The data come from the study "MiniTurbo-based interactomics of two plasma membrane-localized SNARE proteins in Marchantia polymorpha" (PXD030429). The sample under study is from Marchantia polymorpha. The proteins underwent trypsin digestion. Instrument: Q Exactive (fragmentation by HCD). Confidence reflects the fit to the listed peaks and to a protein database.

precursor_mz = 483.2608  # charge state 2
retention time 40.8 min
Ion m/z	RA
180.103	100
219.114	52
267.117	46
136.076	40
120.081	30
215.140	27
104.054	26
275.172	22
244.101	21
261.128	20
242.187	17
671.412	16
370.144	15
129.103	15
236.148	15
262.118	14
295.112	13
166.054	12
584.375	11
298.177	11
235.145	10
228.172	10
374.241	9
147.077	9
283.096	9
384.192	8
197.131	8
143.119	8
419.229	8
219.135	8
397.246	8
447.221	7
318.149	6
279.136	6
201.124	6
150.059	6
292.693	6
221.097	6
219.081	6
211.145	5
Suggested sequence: YMSPIVKQ
Est. probability: 98%
Formula: C44H72N10O12S; Precursor error: +1.9 ppm; Intensity explained: 32%; Bond coverage: 5 of 7; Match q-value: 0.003; Neutral mass: 964.507 Da; Stretches of unproven order: Y1-M2, P4-I5
Identified fragments: {"267.117": "a2", "136.076": "immonium Y", "104.054": "immonium M", "275.172": "y2", "671.412": "y6", "295.112": "b2", "584.375": "y5", "298.177": "internal SPI", "374.241": "y3", "147.077": "y1", "397.246": "internal SPIV", "292.693": "y5++"}